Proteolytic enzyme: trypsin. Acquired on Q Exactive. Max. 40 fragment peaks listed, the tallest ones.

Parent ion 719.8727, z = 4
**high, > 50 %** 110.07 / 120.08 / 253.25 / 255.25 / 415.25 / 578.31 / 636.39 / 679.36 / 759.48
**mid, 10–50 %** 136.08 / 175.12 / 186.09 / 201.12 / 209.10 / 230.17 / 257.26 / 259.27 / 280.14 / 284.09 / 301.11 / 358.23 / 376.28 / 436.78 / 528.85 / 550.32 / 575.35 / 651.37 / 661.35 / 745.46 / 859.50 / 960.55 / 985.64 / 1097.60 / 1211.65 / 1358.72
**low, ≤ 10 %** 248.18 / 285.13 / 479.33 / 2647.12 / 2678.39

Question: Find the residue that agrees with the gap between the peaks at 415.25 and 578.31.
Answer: The match is tyrosine (Y): gap 163.06, residue mass 163.06.

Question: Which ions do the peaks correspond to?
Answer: y(1) 175.12; y(5) 575.35; y(7) 745.46; y(8) 859.50; y(9) 960.55; y(10) 1097.60; y(11) 1211.65; y(12) 1358.72; b(2) 358.23; b(3) 415.25; b(4) 578.31; b(5) 679.36; b(5)-H2O 661.35; a(4) 550.32; a(5) 651.37; internal GQ 186.09; internal LS 201.12; internal AH 209.10; internal AAH 280.14; internal HF 285.13; internal GQD 301.11; imm. H 110.07; imm. F 120.08; imm. Y 136.08; intact tag 230.17

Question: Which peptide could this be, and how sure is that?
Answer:
  [TMT6plex]-GAGYTFGQDIAAHFNHTNGLSLISR (secure)

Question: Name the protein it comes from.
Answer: Serine/threonine-protein phosphatase (KIW84_023429, A0A9D4YCY2, Pisum sativum), residues 212 to 236.

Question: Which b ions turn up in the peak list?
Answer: b2, b3, b4 and b5.

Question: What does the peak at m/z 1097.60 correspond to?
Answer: m/z 1097.60 is labelled y(10), which refers to the last 10 residues (HTNGLSLISR), charge 1+.